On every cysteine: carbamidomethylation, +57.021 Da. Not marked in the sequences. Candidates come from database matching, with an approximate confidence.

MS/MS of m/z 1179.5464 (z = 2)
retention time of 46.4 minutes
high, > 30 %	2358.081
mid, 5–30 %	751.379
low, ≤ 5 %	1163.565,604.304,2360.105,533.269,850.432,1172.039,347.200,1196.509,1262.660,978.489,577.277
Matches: {"FAMNLTDDGMVGQQVFAGEATR": "probable"}
PTMs: none
Formula: C100H156N28O34S2
Precursor error: +0.1 ppm
Explained intensity: 96%
Bonds covered: 9 of 21
Source protein: 1,4-dihydroxy-2-naphthoyl-CoA synthase (menB, A0A1M5V0Q3)
Protein's organism: Flavobacterium johnsoniae
Measured neutral mass: 2357.078 Da
Order not shown by the fragments: F1-L5, T6-M10, G12-Q13, G18-E19, A20-R22
Peak identities: y3 at 347.20, y5 at 533.27, b5 at 577.28, y6 at 604.30, y7 at 751.38, y8 at 850.43, y9 at 978.49, y11 at 1163.57, y12 at 1262.66, parent at 2358.08

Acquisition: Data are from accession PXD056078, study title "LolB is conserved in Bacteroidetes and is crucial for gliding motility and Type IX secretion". Sample source (organism): Flavobacterium johnsoniae. Digest: trypsin. For these measurements the instrument was timsTOF Pro.